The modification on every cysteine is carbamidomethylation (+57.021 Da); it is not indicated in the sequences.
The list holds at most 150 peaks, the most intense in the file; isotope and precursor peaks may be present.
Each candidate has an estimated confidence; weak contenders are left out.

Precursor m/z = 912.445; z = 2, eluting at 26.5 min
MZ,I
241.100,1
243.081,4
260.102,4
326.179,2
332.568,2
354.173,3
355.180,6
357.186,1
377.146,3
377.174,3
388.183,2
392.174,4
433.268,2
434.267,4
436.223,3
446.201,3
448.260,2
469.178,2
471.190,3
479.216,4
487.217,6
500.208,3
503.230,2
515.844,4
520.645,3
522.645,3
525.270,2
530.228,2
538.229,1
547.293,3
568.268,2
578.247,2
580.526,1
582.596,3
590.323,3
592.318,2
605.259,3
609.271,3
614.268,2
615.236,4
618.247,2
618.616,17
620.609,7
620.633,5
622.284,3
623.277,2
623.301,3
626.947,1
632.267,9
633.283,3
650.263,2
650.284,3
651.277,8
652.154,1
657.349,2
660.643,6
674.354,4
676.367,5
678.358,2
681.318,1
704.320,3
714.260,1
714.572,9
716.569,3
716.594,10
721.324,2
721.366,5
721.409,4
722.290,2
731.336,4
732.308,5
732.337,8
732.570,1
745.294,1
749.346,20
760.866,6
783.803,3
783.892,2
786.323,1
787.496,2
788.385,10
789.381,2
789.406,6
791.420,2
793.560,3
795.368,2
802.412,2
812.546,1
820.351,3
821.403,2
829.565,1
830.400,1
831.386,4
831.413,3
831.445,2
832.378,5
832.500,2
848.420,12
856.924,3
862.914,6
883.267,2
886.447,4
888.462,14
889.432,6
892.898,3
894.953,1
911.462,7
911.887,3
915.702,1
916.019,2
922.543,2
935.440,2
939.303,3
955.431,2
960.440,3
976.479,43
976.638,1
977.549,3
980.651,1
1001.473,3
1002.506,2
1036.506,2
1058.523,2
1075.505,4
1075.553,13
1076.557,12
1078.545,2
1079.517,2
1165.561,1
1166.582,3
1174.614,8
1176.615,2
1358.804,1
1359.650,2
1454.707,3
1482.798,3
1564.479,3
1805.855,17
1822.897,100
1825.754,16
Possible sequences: {"NGSIDYVVSTNQNVASR": "90%"}
Elemental formula: C75H122N24O29
Monoisotopic mass: 1822.8810 Da
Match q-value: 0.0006
From protein: TonB-dependent receptor (CCNA_02910, A0A0H3CBS1)
Cleavage: one end was not made by the enzyme
Order not shown by the fragments: N1-D5, Q12-R17
Peak identities: y9 976.479; b7 749.346; y10 1075.553; b8 848.420; y10 isotope 1076.557; y7 788.385; b6-H2O 632.267; y11 1174.614; y8 889.432; b5 487.217; b7-NH3 732.308; y6 674.354; internal SIDY 479.216; b8-NH3 831.386; b7-H2O 731.336; a6 622.284; b4-H2O 354.173; b6 650.284; y8-H2O++ 436.223; b9 935.440; y10-NH3 1058.523; b10 1036.506; y7 isotope 789.381; b8-H2O 830.400

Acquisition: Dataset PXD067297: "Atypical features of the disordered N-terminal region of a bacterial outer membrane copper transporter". The sample was sourced from Caulobacter vibrioides NA1000. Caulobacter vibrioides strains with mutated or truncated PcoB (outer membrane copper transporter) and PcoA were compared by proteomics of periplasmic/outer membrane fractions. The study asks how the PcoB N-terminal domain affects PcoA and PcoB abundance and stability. Conditions of this sample: strain: NA1000; medium: PYE. Protein cleavage by trypsin. What were the spectra measured on? timsTOF Pro.